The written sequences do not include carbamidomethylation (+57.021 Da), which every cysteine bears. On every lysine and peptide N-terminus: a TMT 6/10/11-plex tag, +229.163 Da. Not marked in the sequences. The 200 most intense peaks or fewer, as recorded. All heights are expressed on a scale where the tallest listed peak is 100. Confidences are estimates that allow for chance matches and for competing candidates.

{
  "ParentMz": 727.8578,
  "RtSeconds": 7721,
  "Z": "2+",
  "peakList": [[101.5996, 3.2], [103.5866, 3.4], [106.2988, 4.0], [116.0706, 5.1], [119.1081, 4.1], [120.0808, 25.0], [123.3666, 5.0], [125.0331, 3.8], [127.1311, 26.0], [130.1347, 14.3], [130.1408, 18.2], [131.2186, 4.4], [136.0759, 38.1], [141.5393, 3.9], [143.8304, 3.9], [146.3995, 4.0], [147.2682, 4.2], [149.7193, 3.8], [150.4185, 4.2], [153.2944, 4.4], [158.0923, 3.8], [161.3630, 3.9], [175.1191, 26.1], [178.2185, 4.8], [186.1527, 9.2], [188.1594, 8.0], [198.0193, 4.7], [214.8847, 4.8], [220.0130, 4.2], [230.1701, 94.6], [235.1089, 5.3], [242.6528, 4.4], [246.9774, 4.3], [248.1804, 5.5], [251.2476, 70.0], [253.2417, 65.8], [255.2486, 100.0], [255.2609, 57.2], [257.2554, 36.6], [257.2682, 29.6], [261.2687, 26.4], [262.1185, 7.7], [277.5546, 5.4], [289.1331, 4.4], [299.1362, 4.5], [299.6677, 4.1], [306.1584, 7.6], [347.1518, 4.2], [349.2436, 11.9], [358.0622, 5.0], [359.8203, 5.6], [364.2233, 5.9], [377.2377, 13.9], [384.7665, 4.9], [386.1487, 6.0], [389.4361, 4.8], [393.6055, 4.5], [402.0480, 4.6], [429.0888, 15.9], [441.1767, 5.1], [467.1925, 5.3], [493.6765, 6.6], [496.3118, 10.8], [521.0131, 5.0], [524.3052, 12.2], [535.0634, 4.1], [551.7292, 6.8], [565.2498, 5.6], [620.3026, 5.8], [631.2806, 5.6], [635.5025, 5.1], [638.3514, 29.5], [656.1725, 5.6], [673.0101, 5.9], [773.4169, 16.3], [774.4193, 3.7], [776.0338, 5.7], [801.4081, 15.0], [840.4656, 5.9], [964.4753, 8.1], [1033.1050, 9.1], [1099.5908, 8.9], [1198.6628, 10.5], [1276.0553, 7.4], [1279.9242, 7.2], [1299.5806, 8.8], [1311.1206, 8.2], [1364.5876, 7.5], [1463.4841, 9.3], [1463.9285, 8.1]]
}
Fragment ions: 175.1191 = y1 +R, 306.1584 = y2 +M, 377.2377 = b1 +F, 524.3052 = b2 +F, 638.3514 = b3 +N, 801.4081 = b4 +Y, 964.4753 = b5 +Y, 158.0923 = y1-NH3, 289.1331 = y2-NH3, 349.2436 = a1, 496.3118 = a2, 773.4169 = a4, 120.0808 = Imm-F, 136.0759 = Imm-Y, 230.1701 = cleaved tag, 127.1311 = reporter, 130.1347 = reporter, 130.1408 = reporter, 774.4193 = a4 iso1
Likeliest peptide: FFNYYANMR
Estimated probability: 0.99
Chemical formula: C66[13C]4H96N15[15N]O16S; Calculated mass: 1453.7015 Da; Precursor mass error: -0.3 ppm; Backbone bonds with an ion: 7 of 8; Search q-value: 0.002

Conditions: Derived from Cyprinodon variegatus. Recorded for this sample: run type: fraction series; material: liver; sex: male; TMT mix: 5 ethinyl estradiol 100 ng/L pools and 5 solvent control (DMSO) pools; time: 7 days exposure. Digestion of the proteins employed trypsin. Spectra from LTQ Orbitrap Elite.